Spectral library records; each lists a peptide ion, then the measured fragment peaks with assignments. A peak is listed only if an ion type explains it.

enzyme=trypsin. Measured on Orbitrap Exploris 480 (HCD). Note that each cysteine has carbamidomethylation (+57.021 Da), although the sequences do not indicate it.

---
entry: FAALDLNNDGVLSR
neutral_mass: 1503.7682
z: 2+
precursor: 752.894
Mz: [115.087,120.081,143.081,157.133,175.119,185.128,191.117,201.124,219.113,228.135,229.119,256.165,262.151,290.150,300.155,358.211,371.193,375.235,403.233,413.240,474.303,490.265,500.249,518.261,531.325,551.775,603.350,608.313,631.348,646.352,760.394,857.411,874.437,970.492,987.519,1084.537,1085.522,1102.547,1197.612,1215.633,1286.669,1357.711]
RelativeIntensity: [28,354,23,108,84,75,293,25,759,24,52,33,123,595,143,34,67,236,39,30,22,28,21,102,329,18,18,19,28,147,226,64,637,37,475,30,62,999,27,312,237,47]
annotation: ["internal-AA-28","imm. F","internal-AA","internal-AL-28","y1","internal-AL","a2","internal-LS","b2","internal-LN","internal-LD","internal-AAL","y2","b3","internal-ALD","y3-17","internal-AALD","y3","b4","internal-ALDL","y4","a5","b5-18","b5","y5","y10(2+)","a6","y11(2+)","b6","y6","y7","y8-17","y8","y9-17","y9","y10-18","y10-17","y10","y11-18","y11","y12","y13"]
Probability correct: 0.99

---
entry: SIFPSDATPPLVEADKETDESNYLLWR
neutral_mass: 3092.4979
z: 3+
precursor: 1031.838
Mz: [120.081,157.097,159.092,173.128,175.119,185.092,201.123,282.108,300.119,308.196,348.191,361.199,371.155,447.185,472.202,625.319,916.111,916.443,934.937,965.128,965.468,1080.548,1089.535,1129.565,1138.063,1138.565,1188.589,1189.087,1195.579,1224.102,1224.613,1281.621,1282.129,1296.622,1316.122,1325.135,1325.637,1365.164,1373.668,1374.161,1425.656,1553.742]
RelativeIntensity: [302,48,32,231,66,50,239,32,90,29,42,28,87,29,72,32,39,91,29,43,88,85,68,72,547,999,71,169,61,47,111,32,57,79,32,72,149,54,129,280,71,41]
annotation: ["imm. F","internal-PS-28","imm. W","a2","y1","internal-PS","b2","internal-PSD-18","internal-PSD","internal-PPL","b3","y2","internal-PSDA","internal-FPSD","internal-PSDAT","internal-PLVEAD","y24(3+)","b9","y15(2+)","y25(3+)","y25(3+) iso1","y8","y18(2+)","y19-17(2+)","y19(2+)","y19(2+) iso1","y20(2+)","y20(2+) iso1","y9","y21(2+)","y21(2+) iso1","y22(2+)","y22(2+) iso1","y10","y23-18(2+)","y23(2+)","y23(2+) iso1","y24-17(2+)","y24(2+)","y24(2+) iso1","y11","y12"]
Probability correct: 0.99

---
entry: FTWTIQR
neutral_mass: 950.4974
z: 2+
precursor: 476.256
Mz: [120.080,158.092,159.091,175.118,187.144,215.139,221.128,231.112,242.149,249.123,260.139,270.124,286.150,288.134,303.177,343.195,343.684,399.235,416.260,417.191,499.298,500.282,517.308,518.239,685.376,686.362,703.387,786.423,804.434]
RelativeIntensity: [889,16,523,162,15,11,476,33,20,135,73,46,95,84,88,22,116,38,184,16,24,26,653,10,52,49,999,40,301]
annotation: ["imm. F","y1-17","imm. W","y1","internal-TI-28","internal-TI","a2","b2-18","internal-IQ","b2","internal-TW-28","internal-TW-18","y2-17","internal-TW","y2","y5-18(2+)","y5-17(2+)","y3-17","y3","b3-18","y4-18","y4-17","y4","b4-18","y5-18","y5-17","y5","y6-18","y6"]
Probability correct: 0.99